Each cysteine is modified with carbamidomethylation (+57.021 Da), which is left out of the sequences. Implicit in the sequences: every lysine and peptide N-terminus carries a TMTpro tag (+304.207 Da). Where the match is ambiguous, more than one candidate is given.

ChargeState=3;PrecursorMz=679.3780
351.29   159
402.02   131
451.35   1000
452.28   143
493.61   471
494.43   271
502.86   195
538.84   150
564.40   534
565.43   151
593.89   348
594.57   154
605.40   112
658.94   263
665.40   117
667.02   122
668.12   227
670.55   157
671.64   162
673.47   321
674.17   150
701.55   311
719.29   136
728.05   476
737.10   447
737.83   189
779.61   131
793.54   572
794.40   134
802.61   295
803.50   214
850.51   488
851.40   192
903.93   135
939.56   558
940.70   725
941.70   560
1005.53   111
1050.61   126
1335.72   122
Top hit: NSVNMPGMVTHIK - confident, 99%
Mods: only the fixed ones | Elemental formula: C76[13C]14H152N20[15N]4O24S2 | Precursor mass error: -4.0 ppm | Backbone bonds with an ion: 7 of 12 | Source protein: Triple functional domain protein (TRIO, O75962) | Measured neutral mass: 2035.112 Da | Stretches of unproven order: N1-V3, N4-M5, P6-G7, M8-V9
Identified fragments: 451.35: y1, 564.40: y2, 701.55: y3, 351.29: y3²⁺, 802.61: y4, 402.02: y4²⁺, 593.89: y8²⁺, 605.40: b3, 850.51: b5, 502.86: b7²⁺, 1335.72: b10, 737.10: b11²⁺, 793.54: b12²⁺, 728.05: b11-H2O²⁺, 673.47: precursor-H2O³⁺, 452.28: y1 isotope, 565.43: y2 isotope, 851.40: b5 isotope

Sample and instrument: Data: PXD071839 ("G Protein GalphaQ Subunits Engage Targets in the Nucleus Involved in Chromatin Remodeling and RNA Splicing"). The biological material was derived from Homo sapiens. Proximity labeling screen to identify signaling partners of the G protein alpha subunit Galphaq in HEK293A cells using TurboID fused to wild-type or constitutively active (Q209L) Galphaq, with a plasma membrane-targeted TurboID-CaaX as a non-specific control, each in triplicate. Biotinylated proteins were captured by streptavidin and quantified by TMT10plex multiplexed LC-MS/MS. Sample details: strain: HEK293A; material: cells; extract: streptavidin pulldown of biotinylated proteins; multiplexed conditions: Galphaq(Q209L)-TurboID, Galphaq(wild type)-TurboID, TurboID-CaaX control. Digestion: trypsin. The instrument was Orbitrap Fusion, and the fragmentation method was CID. Fragment m/z values are accurate only to about 0.5.